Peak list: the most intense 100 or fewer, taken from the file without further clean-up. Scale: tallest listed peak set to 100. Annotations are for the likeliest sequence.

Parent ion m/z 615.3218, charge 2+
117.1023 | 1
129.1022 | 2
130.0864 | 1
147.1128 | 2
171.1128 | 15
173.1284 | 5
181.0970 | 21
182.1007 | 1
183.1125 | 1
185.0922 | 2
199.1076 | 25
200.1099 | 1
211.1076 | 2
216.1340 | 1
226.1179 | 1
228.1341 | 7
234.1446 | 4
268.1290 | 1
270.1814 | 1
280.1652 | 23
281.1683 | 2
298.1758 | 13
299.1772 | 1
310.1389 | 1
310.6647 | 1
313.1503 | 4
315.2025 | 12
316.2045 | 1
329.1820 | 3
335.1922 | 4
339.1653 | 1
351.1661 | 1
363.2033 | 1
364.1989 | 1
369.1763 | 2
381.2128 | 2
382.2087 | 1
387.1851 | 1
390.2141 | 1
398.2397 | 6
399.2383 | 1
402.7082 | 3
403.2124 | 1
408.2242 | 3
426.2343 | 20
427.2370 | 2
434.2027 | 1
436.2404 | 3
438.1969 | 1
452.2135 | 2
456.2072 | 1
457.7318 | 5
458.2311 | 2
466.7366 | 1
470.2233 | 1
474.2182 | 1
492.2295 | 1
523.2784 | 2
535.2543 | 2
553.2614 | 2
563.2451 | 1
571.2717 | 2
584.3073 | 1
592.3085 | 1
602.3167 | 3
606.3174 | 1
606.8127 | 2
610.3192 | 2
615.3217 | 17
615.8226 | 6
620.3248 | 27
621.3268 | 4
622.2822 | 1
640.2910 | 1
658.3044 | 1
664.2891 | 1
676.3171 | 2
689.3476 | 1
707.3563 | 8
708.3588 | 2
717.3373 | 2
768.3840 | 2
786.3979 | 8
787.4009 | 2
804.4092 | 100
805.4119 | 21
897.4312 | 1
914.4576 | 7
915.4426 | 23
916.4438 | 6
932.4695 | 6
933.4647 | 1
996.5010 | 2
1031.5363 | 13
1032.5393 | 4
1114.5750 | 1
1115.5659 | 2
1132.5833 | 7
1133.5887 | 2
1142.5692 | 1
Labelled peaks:
804.4092,y8
620.3248,y6
199.1076,b2
915.4426,y9-NH3
280.1652,b3-H2O
181.0970,b2-H2O
805.4119,y8 isotope
426.2343,b4
615.3217,precursor++
171.1128,a2
298.1758,b3
1031.5363,y10
786.3979,y8-H2O
707.3563,y7
228.1341,internal VQ
1132.5833,y11
914.4576,y9-H2O
615.8226,precursor++ isotope
932.4695,y9
398.2397,a4
916.4438,y9-NH3 isotope
457.7318,y9-H2O++
621.3268,y6 isotope
1032.5393,y10 isotope
234.1446,y2
335.1922,y3
313.1503,internal QPS
436.2404,y4
329.1820,internal TVQ
408.2242,b4-H2O
402.7082,y8++
602.3167,y6-H2O
147.1128,y1
129.1022,y1-H2O
606.8127,precursor-NH3++
1133.5887,y11 isotope
996.5010,b10
369.1763,internal PSPS
458.2311,y9-H2O++ isotope
427.2370,b4 isotope
281.1683,b3-H2O isotope
610.3192,b6
571.2717,internal PSPSTT
787.4009,y8-H2O isotope
185.0922,internal PS
1115.5659,y11-NH3
708.3588,y7 isotope
470.2233,internal PSPST
933.4647,y9 isotope
200.1099,b2 isotope
606.3174,precursor-H2O++
689.3476,y7-H2O
130.0864,y1-NH3
310.6647,y6++
226.1179,internal QP
387.1851,internal PSTT
299.1772,b3 isotope
216.1340,y2-H2O
182.1007,b2-H2O isotope
466.7366,y9++
270.1814,a3
1114.5750,y11-H2O
474.2182,internal PSTTS
592.3085,b6-H2O
403.2124,y8++ isotope
Assignment: PTVQPSPSTTSK (confident, 99%)
Molecular formula: C52H88N14O20
Calculated mass: 1228.6299 Da
Precursor error: -0.7 ppm
Backbone bonds with an ion: 10 of 11
Observed mass: 1228.629 Da
Residues whose order the peaks leave open: P7-S8

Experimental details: Method used for fragmentation: HCD. Origin: chemical peptide synthesis.